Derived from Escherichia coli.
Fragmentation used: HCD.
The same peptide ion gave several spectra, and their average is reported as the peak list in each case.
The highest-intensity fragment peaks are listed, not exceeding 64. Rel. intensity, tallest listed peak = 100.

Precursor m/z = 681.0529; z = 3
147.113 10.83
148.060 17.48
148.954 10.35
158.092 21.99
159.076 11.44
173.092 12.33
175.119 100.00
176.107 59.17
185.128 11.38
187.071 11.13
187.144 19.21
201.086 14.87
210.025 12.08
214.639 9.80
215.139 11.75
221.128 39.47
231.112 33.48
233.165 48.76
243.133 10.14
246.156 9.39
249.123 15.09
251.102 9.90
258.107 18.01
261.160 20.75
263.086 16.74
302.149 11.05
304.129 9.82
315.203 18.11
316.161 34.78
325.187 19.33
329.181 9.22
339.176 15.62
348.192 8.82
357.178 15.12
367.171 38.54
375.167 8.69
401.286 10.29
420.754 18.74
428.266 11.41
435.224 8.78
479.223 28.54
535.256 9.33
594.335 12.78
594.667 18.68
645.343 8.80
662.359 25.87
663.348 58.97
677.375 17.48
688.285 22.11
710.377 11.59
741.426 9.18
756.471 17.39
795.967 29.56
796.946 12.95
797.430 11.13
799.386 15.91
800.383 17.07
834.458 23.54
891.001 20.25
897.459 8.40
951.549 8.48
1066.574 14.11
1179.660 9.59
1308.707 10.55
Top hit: FILGEKGEVLDIVAEPRR (highly likely)
PTMs: none
Molecular formula: C92H153N25O27
Share of listed intensity explained: 29%
Order not shown by the fragments: F1-I2, G4-E5, G7-D11, I12-E15, P16-R17
Identified fragments:
y1: 175.12
y3: 428.27
y3++: 214.64
y7++: 420.75
y12++: 677.38
y13++: 741.43
y15++: 834.46
y16++: 891.00
y16+++: 594.34
b2: 261.16
y1-NH3: 158.09
y14-H2O++: 796.95
y14-NH3++: 797.43
a2: 233.17
y16+++ isotope: 594.67